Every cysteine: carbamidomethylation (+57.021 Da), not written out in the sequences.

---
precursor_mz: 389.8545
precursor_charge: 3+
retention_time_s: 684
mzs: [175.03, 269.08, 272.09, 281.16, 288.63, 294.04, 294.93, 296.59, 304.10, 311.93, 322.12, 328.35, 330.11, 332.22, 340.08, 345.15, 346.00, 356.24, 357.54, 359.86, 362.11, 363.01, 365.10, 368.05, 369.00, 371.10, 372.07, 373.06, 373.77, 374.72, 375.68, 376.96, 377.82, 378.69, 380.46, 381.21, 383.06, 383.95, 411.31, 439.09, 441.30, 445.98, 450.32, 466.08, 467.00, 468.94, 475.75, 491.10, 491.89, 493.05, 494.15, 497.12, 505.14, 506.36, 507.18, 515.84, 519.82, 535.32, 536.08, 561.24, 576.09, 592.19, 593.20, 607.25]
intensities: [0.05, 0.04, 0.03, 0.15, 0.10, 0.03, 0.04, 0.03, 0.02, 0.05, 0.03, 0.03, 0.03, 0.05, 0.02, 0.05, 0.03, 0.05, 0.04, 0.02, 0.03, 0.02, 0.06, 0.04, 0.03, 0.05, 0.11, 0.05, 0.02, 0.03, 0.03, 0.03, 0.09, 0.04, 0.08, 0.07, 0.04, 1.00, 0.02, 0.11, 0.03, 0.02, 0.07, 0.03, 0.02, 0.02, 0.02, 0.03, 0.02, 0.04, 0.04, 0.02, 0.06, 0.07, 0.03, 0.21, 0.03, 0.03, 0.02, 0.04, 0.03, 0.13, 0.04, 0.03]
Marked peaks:
  175.03 y1 +R
  345.15 y3 +VA
  505.14 y4 +C
  592.19 y5 +S
  515.84 y9²⁺
  269.08 b2 +HM
  340.08 b3 +A
  439.09 b4 +V
  288.63 b5²⁺ +H
  383.95 parent-H2O³⁺
  593.20 y5 13C
Candidates: {"HMAVHSCVAR": 0.99}
Modifications: only the fixed ones
Precursor mass error: -1.7 ppm
Share of listed intensity explained: 46%
Backbone bonds with an ion: 8 of 9
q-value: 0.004
Observed mass: 1166.542 Da

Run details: Sample details: run type: standard; material: synthetic tryptic peptide pool. Peptides were fragmented with CID and the spectra were recorded on Orbitrap Fusion ETD. Fragment tolerance: 0.5 m/z. Material: synthetic peptides.